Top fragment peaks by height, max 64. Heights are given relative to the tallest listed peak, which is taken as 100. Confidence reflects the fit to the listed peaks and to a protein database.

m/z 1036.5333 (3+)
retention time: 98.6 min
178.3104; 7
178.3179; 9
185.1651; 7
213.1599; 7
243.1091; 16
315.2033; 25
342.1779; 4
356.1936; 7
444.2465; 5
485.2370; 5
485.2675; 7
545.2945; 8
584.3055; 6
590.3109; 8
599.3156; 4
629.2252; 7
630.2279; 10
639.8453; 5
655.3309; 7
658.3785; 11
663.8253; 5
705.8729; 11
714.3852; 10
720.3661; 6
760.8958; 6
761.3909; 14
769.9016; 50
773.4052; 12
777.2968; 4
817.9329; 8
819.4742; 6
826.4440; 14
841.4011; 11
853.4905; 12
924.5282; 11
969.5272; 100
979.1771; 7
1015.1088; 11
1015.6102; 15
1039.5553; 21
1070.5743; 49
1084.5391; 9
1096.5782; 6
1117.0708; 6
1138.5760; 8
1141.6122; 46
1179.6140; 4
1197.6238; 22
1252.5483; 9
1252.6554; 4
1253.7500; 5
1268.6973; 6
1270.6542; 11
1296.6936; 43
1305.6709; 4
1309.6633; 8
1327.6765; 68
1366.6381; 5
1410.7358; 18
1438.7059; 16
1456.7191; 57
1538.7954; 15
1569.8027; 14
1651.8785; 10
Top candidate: VLNQELRADGTVNQIEGEATPVN[Deamidated]LTEPAK
Confidence: very high, 99%
Monoisotopic mass: 3106.5782 Da
Mass error: -0.1 ppm
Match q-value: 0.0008
From protein: Apolipoprotein D (APOD, P05090)
Protein positions: 76-104
Protein's organism: Homo sapiens
Neutral mass: 3106.578 Da
Assigned peaks: 185.1651 (a2), 213.1599 (b2), 243.1091 (internal NQ), 315.2033 (y3), 342.1779 (internal VNQ), 356.1936 (internal LNQ), 444.2465 (y4), 485.2370 (internal LNQE), 485.2675 (y9++), 545.2945 (y5), 584.3055 (b5), 590.3109 (b11-H2O++), 599.3156 (b11++), 639.8453 (b12-H2O++), 655.3309 (y13-H2O++), 658.3785 (y6), 705.8729 (b13++), 760.8958 (b14-H2O++), 761.3909 (b14-NH3++), 769.9016 (b14++), 773.4052 (y7), 817.9329 (b15-NH3++), 826.4440 (b15++), 853.4905 (b7), 924.5282 (b8), 969.5272 (y9), 1039.5553 (b9), 1070.5743 (y10), 1096.5782 (b10), 1141.6122 (y11), 1179.6140 (b11-H2O), 1197.6238 (b11), 1252.6554 (y12-H2O), 1268.6973 (a12), 1270.6542 (y12), 1296.6936 (b12), 1309.6633 (y13-H2O), 1327.6765 (y13), 1410.7358 (b13), 1438.7059 (y14-H2O), 1456.7191 (y14), 1538.7954 (b14), 1569.8027 (y15), 1651.8785 (b15)

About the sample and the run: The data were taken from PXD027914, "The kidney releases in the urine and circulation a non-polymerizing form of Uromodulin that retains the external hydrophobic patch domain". The sample was prepared from Homo sapiens. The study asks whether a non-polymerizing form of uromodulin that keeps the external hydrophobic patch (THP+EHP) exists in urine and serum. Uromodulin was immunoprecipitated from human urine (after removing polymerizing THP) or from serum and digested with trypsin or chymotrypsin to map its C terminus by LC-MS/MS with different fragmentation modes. Experimental condition: method: Orbitrap Fusion Lumos, trypsin digest, EThcD. Proteins were cut into peptides with trypsin. For these spectra the fragmentation method was HCD.